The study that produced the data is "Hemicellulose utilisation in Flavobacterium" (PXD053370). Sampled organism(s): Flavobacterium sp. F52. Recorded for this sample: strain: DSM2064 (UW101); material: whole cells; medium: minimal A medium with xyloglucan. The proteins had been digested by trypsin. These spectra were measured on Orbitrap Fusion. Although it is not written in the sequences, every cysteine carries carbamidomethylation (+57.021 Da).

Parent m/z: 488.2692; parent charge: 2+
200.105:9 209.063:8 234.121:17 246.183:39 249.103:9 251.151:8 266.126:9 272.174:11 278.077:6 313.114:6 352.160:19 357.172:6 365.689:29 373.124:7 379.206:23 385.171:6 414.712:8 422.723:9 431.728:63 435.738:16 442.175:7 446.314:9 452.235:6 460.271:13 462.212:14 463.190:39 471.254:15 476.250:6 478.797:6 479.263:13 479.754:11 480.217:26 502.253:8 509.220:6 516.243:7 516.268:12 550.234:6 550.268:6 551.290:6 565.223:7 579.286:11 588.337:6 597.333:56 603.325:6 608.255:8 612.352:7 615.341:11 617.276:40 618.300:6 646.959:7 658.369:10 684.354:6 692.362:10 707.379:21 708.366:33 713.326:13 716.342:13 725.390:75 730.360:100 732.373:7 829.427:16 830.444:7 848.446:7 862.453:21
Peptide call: LHQHVDVK - 99%
Modified residues: none
Monoisotopic mass: 974.5298 Da
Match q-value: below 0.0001
Neutral mass: 974.524 Da
Peak annotations: 246.183 is y2; 460.271 is y4; 597.333 is y5; 725.390 is y6; 862.453 is y7; 431.728 is y7^2; 251.151 is b2; 379.206 is b3; 516.268 is b4; 615.341 is b5; 730.360 is b6; 365.689 is b6^2; 829.427 is b7; 707.379 is y6-18; 708.366 is y6-17; 422.723 is y7-18^2; 713.326 is b6-17; 357.172 is b6-17^2; 479.263 is precursor-18^2; 479.754 is precursor-17^2; 266.126 is int HQ; 352.160 is int HVD; 480.217 is int QHVD; 502.253 is int HQHV